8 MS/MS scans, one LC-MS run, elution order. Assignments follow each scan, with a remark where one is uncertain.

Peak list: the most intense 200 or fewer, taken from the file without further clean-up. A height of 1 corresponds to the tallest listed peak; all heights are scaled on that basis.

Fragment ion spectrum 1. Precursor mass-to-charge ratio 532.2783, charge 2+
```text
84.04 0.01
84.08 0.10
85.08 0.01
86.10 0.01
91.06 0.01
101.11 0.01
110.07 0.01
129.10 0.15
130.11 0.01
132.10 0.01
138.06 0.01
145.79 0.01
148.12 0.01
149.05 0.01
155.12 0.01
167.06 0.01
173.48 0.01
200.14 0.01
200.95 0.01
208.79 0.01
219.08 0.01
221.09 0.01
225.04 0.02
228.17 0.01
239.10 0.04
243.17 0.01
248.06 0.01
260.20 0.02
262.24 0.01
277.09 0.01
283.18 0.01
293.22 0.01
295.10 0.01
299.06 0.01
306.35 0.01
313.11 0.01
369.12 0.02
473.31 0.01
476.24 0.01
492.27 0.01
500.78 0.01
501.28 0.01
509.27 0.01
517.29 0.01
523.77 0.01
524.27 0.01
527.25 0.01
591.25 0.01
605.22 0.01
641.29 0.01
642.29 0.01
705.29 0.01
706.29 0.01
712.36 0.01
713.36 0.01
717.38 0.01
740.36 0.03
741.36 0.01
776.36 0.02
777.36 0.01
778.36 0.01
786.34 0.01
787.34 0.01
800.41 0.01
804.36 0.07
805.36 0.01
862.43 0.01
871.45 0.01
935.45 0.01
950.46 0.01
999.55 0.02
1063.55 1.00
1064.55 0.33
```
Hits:
1) KAM[+15.9949]EDGGVKL, low
Fragment annotation:
imm(E-H2O): 84.04
imm(K-NH3): 84.08
imm(K-NH3) 13C: 85.08
imm(L/I): 86.10
a1: 101.11
y1: 132.10
b2: 200.14
y2-NH3: 243.17
y2: 260.20
b3-CH4SO: 283.18
y5: 473.31
precursor-NH3 2+: 523.77
b5-CH4SO: 527.25
b5: 591.25
b7-CH4SO: 641.29
b7-CH4SO 13C: 642.29
b7: 705.29
b7 13C: 706.29
y7: 717.38
b8-CH4SO: 740.36
b8-CH4SO 13C: 741.36
a8: 776.36
a8 13C: 777.36
b8-H2O: 786.34
b8-H2O 13C: 787.34
y8-CH4SO: 800.41
b8: 804.36
b8 13C: 805.36
y9-CH4SO: 871.45
y9: 935.45
precursor: 1063.55
precursor 13C: 1064.55

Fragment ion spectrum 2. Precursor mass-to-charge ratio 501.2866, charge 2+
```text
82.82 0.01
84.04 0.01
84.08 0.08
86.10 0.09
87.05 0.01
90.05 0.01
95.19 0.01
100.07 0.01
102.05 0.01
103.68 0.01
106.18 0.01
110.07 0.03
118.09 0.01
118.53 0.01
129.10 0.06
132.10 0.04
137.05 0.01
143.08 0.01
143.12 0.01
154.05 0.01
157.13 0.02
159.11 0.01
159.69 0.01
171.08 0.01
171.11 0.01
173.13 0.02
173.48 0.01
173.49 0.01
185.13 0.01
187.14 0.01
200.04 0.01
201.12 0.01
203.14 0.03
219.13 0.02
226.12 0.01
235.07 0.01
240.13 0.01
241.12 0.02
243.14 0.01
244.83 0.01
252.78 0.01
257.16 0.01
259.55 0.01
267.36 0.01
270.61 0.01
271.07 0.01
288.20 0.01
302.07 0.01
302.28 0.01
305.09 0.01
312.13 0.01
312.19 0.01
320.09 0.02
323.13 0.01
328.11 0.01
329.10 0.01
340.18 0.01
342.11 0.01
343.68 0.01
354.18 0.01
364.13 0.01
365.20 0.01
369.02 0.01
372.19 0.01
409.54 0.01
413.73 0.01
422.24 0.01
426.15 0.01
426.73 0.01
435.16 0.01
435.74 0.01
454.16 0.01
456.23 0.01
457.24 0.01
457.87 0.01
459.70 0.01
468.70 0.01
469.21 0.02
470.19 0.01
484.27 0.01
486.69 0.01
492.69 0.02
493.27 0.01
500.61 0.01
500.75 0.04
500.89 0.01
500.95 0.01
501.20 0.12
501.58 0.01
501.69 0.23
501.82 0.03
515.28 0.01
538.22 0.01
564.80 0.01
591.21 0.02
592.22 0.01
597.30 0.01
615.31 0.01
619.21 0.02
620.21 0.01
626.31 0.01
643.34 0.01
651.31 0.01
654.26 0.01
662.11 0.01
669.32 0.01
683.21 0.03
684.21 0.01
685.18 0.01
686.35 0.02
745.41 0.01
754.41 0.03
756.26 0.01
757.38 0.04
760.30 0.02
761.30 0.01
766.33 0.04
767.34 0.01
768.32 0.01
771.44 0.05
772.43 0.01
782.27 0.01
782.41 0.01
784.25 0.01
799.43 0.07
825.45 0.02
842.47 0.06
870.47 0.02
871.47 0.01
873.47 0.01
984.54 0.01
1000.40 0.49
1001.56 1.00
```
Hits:
1) KQDKDAIAI, moderate
2) KQAGETIAAL, very low
More than one sequence is compatible with the scan.
Fragment annotation under the best match:
imm(Q-NH3): 84.04
imm(K-NH3): 84.08
imm(L/I): 86.10
y1: 132.10
y2-H2O: 185.13
y2: 203.14
b2-NH3: 240.13
b2: 257.16
b6 2+: 343.68
b3-H2O: 354.18
b3: 372.19
b8-H2O 2+: 426.73
b8 2+: 435.74
b5-H2O: 597.30
b5: 615.31
b6-NH3: 669.32
b6: 686.35
y7: 745.41
a7: 771.44
a7 13C: 772.43
b7-NH3: 782.41
b7: 799.43
a8: 842.47
b8: 870.47
b8 13C: 871.47
y8: 873.47
precursor: 1001.56

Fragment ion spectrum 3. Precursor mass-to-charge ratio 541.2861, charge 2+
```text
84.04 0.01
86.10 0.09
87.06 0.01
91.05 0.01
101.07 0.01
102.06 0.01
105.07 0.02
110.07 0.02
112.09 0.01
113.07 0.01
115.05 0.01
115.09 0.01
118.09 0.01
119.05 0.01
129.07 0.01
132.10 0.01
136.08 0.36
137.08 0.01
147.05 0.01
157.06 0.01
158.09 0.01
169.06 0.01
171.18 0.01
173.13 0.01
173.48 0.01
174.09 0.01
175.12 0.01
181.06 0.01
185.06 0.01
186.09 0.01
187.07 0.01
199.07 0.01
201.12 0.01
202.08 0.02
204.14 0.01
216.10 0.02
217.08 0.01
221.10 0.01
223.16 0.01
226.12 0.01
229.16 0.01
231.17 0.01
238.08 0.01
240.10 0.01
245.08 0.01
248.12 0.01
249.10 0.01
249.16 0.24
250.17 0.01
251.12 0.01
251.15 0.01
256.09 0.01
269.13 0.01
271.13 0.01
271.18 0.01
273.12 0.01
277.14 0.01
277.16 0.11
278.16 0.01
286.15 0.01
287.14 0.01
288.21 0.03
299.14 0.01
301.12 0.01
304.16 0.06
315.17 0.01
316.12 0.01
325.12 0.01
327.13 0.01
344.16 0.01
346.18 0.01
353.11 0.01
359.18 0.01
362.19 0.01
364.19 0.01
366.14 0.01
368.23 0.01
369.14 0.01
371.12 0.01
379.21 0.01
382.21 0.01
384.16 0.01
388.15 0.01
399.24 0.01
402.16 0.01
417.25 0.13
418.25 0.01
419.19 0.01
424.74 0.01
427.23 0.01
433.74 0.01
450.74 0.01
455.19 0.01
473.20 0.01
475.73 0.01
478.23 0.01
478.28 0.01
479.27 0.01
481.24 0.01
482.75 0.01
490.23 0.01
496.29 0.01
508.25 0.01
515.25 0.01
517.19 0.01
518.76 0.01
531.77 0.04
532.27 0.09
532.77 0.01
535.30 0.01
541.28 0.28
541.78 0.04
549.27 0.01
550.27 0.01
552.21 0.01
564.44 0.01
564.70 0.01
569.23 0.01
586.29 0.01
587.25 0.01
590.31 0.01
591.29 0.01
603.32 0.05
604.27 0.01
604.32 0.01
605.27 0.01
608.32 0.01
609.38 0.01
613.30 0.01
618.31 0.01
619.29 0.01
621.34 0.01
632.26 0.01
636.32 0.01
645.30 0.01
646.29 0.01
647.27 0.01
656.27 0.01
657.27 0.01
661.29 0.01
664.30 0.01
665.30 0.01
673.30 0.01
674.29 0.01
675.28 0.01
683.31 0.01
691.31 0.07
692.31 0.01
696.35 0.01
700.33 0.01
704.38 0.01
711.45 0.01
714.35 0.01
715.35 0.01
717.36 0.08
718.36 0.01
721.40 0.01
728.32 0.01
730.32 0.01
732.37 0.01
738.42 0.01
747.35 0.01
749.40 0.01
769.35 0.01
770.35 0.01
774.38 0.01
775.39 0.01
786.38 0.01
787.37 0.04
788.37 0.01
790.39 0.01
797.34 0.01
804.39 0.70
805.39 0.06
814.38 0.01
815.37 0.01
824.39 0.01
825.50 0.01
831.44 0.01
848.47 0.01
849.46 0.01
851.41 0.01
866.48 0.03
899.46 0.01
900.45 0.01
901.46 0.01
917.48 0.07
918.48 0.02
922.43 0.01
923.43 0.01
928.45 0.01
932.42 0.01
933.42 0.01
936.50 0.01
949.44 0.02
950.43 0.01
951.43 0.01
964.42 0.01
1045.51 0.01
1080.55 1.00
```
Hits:
1) SQQEIQHIV, high
Calculated monoisotopic mass: 1080.5564 Da | Backbone bonds with an ion: 7 of 8 | Taxon: Homo sapiens | Stretches of unproven order: S1-Q2
Fragment annotation:
imm(E-H2O): 84.04
imm(L/I): 86.10
imm(Q): 101.07
imm(E): 102.06
imm(H): 110.07
y1: 118.09
b2-NH3: 199.07
b2: 216.10
y2: 231.17
b3-NH3: 327.13
b3: 344.16
y3: 368.23
y7-H2O 2+: 424.74
y7 2+: 433.74
b4-H2O: 455.19
b4: 473.20
y4-H2O: 478.28
y4-NH3: 479.27
b8 2+: 482.75
y4: 496.29
b5: 586.29
y5: 609.38
b6: 714.35
b6 13C: 715.35
y6: 738.42
y7-H2O: 848.47
y7-NH3: 849.46
b7: 851.41
y7: 866.48
Likely interfering peptide: YLSNADERL (2+, m/z 540.77): y1 132.10, b2 277.16, y2 288.21, b3 364.19, y3 417.25, b4 478.23, y4 532.27, b5 549.27, y5 603.32, b6 664.30, y6 717.36, y7 804.39, y8 917.48, b8 949.44

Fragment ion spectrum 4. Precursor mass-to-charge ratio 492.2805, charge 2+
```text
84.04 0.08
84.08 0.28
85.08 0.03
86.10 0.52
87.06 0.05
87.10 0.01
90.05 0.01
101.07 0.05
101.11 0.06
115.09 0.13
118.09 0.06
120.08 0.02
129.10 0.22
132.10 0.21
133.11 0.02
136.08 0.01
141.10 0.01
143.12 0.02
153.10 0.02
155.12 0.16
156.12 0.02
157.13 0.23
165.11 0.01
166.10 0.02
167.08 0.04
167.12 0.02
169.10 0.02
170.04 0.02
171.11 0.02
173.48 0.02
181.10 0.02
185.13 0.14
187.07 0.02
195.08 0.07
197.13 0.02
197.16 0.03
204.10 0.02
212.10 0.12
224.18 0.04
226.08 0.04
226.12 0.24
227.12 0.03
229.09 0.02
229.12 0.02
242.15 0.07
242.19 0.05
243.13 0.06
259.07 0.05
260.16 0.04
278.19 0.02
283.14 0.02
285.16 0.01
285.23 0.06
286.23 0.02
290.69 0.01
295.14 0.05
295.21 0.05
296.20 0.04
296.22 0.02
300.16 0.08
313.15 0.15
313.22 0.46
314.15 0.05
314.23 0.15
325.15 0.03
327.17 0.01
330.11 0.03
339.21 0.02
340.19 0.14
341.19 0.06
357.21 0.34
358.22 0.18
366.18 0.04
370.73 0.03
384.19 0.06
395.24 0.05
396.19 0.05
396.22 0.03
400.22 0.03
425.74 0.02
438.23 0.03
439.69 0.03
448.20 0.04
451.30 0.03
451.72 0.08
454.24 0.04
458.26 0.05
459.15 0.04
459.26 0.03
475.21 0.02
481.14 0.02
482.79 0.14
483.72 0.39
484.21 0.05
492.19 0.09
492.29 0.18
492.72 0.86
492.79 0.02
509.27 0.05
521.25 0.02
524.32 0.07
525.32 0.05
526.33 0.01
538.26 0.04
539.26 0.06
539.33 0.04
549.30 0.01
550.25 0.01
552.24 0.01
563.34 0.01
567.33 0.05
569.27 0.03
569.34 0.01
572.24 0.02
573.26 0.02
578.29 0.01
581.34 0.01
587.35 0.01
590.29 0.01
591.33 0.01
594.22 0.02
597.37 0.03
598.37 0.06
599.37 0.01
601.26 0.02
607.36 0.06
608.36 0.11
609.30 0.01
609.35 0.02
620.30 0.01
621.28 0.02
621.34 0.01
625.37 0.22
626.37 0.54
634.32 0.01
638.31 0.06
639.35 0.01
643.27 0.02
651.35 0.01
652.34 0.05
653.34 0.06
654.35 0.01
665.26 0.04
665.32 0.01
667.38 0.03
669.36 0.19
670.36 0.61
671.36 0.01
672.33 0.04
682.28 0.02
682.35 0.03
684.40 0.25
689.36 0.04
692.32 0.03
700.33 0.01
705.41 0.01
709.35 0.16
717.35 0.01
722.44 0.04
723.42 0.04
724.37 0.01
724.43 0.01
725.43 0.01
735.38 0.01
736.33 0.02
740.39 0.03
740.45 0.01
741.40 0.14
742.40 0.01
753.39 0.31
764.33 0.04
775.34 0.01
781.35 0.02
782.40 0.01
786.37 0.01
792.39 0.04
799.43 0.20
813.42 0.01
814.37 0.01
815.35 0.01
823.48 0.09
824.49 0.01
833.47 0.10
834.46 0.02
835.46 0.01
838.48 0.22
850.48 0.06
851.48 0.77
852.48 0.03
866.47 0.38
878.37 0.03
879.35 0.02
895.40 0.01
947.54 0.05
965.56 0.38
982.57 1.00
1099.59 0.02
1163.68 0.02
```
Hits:
1) ALDPKNNLV, high
Calculated monoisotopic mass: 982.5447 Da | Backbone bonds with an ion: 6 of 8 | Taxon: Homo sapiens | Stretches of unproven order: A1-L2, K5-N6
Fragment annotation:
imm(K-NH3): 84.08
imm(K-NH3) 13C: 85.08
imm(L/I): 86.10
imm(N): 87.06
imm(L/I) 13C: 87.10
imm(K): 101.11
y1: 118.09
a2: 157.13
b2-H2O: 167.12
b2: 185.13
b3: 300.16
y7 2+: 400.22
y5: 587.35
b6-H2O: 621.34
b6: 639.35
y6-NH3: 667.38
y6: 684.40
b7-H2O: 735.38
b7: 753.39
y7-NH3: 782.40
y7: 799.43
a8: 838.48
b8: 866.47
Likely interfering peptide: KIAPNTPQL (2+, m/z 491.29): y1 132.10, b2 242.19, y2 260.16, b3 313.22, y3 357.21, y4 458.26, b5 524.32, b6 625.37, y6 669.36, y7 740.39, b8 850.48

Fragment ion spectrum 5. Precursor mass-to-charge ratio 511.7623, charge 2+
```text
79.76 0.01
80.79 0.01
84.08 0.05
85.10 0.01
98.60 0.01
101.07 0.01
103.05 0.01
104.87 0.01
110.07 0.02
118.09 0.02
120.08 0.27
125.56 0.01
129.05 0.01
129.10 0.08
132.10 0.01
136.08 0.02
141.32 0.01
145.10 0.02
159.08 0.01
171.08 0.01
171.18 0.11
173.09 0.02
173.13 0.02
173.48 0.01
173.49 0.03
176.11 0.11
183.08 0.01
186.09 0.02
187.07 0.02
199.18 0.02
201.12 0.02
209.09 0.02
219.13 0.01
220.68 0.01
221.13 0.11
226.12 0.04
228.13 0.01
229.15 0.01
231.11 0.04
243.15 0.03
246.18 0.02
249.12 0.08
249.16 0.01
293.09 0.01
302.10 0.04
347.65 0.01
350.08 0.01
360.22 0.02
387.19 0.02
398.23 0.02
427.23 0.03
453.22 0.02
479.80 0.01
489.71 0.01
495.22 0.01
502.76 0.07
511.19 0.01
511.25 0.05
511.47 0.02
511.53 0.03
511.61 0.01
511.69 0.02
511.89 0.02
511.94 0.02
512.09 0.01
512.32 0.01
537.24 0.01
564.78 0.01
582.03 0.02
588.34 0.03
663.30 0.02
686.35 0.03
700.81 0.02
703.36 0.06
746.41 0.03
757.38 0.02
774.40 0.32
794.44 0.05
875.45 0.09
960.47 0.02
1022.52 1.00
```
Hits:
1) FTADDINKV, very high
Calculated monoisotopic mass: 1021.5080 Da | Backbone bonds with an ion: 7 of 8 | Taxon: Homo sapiens | Stretches of unproven order: D5-I6
Fragment annotation:
imm(K-NH3): 84.08
y1: 118.09
imm(F): 120.08
a2: 221.13
y2-NH3: 229.15
b2-H2O: 231.11
y2: 246.18
b2: 249.12
ADD internal: 302.10
y3: 360.22
b8 2+: 453.22
precursor-H2O 2+: 502.76
y5: 588.34
b6: 663.30
y6: 703.36
y7-NH3: 757.38
y7: 774.40
y8: 875.45
precursor: 1022.52

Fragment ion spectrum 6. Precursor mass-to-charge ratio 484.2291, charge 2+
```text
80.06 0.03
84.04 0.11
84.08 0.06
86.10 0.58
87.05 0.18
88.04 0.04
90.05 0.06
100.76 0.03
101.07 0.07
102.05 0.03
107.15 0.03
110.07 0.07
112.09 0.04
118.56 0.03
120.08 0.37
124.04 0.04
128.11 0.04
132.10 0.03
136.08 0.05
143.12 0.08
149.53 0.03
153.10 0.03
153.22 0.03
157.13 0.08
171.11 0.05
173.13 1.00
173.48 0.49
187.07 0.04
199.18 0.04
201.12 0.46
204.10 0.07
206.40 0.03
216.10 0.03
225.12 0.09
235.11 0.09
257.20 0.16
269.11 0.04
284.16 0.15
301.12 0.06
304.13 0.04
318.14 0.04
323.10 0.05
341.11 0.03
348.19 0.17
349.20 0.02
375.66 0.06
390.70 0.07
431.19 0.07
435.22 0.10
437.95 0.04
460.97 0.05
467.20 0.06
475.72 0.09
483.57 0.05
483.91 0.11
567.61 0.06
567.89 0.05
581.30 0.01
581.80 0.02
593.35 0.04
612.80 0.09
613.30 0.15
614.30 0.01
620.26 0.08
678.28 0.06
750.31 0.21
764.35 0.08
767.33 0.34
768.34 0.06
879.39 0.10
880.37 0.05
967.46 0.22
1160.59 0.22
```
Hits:
1) SLFSSQNNA, very high
Calculated monoisotopic mass: 966.4407 Da | Backbone bonds with an ion: 6 of 8 | Taxon: Homo sapiens | Stretches of unproven order: S1-L2, S5-Q6
Fragment annotation:
imm(Q-NH3): 84.04
imm(L/I): 86.10
imm(N): 87.05
y1: 90.05
imm(Q): 101.07
imm(F): 120.08
a2: 173.13
y2-NH3: 187.07
b2: 201.12
y2: 204.10
SQ internal: 216.10
FS internal: 235.11
y3-NH3: 301.12
y3: 318.14
b3: 348.19
b3 13C: 349.20
b4: 435.22
precursor-NH3 2+: 475.72
y6: 620.26
y7-NH3: 750.31
b7: 764.35
y7: 767.33

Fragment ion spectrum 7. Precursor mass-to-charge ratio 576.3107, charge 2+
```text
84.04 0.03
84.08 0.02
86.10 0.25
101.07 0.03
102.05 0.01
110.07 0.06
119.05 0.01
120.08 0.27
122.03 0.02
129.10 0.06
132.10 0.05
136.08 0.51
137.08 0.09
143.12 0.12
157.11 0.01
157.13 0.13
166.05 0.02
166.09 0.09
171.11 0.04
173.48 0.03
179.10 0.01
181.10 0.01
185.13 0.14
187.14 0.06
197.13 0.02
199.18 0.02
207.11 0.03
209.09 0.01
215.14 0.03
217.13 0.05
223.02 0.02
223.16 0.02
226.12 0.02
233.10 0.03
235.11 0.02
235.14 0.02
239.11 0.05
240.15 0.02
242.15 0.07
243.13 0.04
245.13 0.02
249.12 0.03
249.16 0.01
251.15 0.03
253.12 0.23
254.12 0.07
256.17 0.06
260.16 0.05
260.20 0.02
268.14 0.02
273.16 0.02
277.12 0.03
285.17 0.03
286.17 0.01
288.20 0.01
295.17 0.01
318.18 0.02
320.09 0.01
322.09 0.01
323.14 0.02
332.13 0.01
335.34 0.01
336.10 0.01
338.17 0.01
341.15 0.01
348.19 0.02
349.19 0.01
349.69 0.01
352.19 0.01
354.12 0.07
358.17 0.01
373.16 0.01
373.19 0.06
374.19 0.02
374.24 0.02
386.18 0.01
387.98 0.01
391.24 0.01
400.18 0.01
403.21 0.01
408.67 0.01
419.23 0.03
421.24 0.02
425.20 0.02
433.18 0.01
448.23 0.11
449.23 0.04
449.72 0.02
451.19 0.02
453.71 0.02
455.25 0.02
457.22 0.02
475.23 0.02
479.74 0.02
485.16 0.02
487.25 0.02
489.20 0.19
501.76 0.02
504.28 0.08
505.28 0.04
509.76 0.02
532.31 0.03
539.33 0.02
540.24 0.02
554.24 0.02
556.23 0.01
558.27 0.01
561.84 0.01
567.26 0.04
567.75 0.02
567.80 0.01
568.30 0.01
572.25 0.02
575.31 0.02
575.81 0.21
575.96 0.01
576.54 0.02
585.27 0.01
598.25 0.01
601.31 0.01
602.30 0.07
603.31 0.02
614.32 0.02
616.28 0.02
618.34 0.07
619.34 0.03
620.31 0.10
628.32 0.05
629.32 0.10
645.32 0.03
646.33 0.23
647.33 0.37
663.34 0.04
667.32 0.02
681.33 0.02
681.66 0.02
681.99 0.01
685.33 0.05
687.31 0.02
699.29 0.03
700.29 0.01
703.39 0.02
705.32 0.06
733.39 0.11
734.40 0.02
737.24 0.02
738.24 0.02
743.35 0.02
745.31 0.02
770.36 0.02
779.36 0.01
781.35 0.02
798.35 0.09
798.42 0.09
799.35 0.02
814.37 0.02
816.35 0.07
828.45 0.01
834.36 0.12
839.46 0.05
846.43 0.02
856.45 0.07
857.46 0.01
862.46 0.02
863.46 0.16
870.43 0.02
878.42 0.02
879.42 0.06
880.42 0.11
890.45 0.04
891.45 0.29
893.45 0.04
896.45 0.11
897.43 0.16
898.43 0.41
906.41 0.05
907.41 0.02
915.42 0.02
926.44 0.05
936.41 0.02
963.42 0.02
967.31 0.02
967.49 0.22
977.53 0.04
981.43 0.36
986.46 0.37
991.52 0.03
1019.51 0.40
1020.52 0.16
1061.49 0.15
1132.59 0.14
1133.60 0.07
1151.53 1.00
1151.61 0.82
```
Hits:
1) ALAYIMDNKL, very high
Calculated monoisotopic mass: 1150.6056 Da | Backbone bonds with an ion: 7 of 9 | Taxon: Homo sapiens | Stretches of unproven order: A1-L2, M6-D7
Fragment annotation:
imm(K-NH3): 84.08
imm(L/I): 86.10
y1: 132.10
imm(Y): 136.08
imm(Y) 13C: 137.08
a2: 157.13
b2: 185.13
b3: 256.17
y2: 260.20
y3: 374.24
a4: 391.24
b4: 419.23
b9-H2O 2+: 501.76
b5: 532.31
precursor-NH3 2+: 567.80
y5-H2O: 602.30
y5-H2O 13C: 603.31
y5: 620.31
y6: 733.39
y7-NH3: 879.42
y7: 896.45
y8: 967.49
precursor: 1151.61
Likely interfering peptide: RQYPTPFQL (2+, m/z 575.31): y2 260.16, b2 285.17, b3 448.23, y4 504.28, b5 646.33, b7 890.45

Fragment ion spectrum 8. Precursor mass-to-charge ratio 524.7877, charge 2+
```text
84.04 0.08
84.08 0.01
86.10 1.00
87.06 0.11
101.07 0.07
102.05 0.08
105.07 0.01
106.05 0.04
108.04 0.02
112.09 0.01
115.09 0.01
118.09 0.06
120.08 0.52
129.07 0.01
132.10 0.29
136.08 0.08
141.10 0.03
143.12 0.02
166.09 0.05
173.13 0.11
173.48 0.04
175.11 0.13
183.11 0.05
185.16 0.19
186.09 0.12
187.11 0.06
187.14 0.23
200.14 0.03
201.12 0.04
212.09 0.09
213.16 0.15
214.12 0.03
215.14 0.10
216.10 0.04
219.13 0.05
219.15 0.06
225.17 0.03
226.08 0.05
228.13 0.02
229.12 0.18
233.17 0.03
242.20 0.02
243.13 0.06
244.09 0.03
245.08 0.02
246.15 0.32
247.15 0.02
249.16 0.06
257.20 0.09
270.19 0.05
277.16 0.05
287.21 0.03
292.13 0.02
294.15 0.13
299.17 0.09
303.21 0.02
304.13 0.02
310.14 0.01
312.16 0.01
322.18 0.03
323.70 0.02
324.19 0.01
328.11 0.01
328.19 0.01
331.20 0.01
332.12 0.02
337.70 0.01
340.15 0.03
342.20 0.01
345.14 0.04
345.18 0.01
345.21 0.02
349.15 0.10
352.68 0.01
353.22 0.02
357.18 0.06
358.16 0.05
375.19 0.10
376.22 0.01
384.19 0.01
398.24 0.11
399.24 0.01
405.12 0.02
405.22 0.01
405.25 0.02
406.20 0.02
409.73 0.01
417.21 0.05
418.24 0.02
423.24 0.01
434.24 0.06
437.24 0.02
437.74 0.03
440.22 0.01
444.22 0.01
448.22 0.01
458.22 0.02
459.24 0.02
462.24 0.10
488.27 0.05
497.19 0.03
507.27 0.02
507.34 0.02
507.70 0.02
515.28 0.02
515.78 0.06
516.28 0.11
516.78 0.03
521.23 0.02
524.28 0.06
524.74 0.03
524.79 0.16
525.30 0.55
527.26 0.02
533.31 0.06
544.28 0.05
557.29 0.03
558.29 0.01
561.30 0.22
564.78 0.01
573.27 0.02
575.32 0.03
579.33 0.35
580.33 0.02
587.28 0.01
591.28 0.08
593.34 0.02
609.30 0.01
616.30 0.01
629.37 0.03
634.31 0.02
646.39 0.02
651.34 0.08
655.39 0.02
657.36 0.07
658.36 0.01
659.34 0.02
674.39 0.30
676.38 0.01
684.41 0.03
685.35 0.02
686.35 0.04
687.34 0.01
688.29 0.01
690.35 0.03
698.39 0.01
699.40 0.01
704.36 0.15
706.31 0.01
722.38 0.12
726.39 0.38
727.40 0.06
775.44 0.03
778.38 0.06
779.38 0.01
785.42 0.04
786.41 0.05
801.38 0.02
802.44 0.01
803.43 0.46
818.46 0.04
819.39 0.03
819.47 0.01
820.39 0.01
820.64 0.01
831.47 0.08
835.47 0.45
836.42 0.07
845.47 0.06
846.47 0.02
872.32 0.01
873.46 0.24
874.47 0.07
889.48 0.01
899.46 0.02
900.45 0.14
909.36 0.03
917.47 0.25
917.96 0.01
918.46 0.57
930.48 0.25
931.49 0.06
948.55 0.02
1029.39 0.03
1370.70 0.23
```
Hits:
1) VLGQYIENL, very high
Calculated monoisotopic mass: 1047.5601 Da | Backbone bonds with an ion: 6 of 8 | Taxon: Homo sapiens | Stretches of unproven order: V1-L2, G3-Q4
Fragment annotation:
imm(L/I): 86.10
imm(N): 87.06
imm(Q): 101.07
imm(E): 102.05
y1: 132.10
imm(Y): 136.08
a2: 185.16
b2: 213.16
y2-H2O: 228.13
y2-NH3: 229.12
y2: 246.15
LGQ internal: 299.17
GQY internal: 349.15
y3-H2O: 357.18
y3-NH3: 358.16
y3: 375.19
b4: 398.24
QYI internal: 405.22
YIE internal: 406.20
LGQY internal: 462.24
y4: 488.27
precursor-H2O 2+: 515.78
precursor 2+: 524.79
a5: 533.31
b5-NH3: 544.28
b5: 561.30
y5-NH3: 634.31
a6: 646.39
y5: 651.34
b6-NH3: 657.36
b6-NH3 13C: 658.36
b6: 674.39
a7: 775.44
b7-H2O: 785.42
b7-NH3: 786.41
b7: 803.43
y7-NH3: 819.39
y7-NH3 13C: 820.39
y7: 836.42
a8: 889.48
b8-H2O: 899.46
b8-NH3: 900.45
b8: 917.47
Likely interfering peptide: RLPPDFFGV (2+, m/z 524.29): y1 118.09, y2 175.11, b2 270.19, y3 322.18, b5 579.33, b6 726.39, y7 778.38, b7 873.46, b8 930.48

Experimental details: This sample is of Homo sapiens origin. Enzyme field: none; sample not digested. Acquisition instrument: Orbitrap Fusion.